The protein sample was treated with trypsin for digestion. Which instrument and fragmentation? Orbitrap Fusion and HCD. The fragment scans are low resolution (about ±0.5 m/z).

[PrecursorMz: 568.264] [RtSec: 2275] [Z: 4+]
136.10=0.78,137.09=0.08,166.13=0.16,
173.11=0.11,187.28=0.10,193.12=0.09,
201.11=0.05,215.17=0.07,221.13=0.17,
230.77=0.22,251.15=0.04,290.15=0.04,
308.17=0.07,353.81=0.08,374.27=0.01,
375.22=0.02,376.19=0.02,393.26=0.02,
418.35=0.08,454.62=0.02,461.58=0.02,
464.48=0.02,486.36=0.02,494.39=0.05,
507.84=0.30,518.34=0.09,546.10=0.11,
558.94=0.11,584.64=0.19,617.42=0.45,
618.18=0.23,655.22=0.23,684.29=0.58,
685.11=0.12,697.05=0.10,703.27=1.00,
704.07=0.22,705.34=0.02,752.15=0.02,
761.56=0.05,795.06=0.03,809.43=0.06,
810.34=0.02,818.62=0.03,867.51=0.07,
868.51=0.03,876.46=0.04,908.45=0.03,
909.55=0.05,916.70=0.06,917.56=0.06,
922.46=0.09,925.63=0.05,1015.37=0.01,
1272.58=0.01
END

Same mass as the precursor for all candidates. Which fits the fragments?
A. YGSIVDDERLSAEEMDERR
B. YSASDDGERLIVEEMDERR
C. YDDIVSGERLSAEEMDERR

Answer: A (YGSIVDDERLSAEEMDERR).

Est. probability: 99%
What each peak is:
703.27	y18³⁺
136.10	imm. Y
684.29	y17³⁺
617.42	y15³⁺ or b6-H2O
507.84	y12³⁺
655.22	y16³⁺
230.77	y3²⁺
584.64	y14³⁺
221.13	b2
166.13	y2²⁺
546.10	y13³⁺
518.34	b9²⁺ or y8²⁺
193.12	a2
353.81	y5²⁺
418.35	y6²⁺
308.17	b3
809.43	y13-H2O²⁺
925.63	y15²⁺
290.15	b3-H2O
818.62	y13²⁺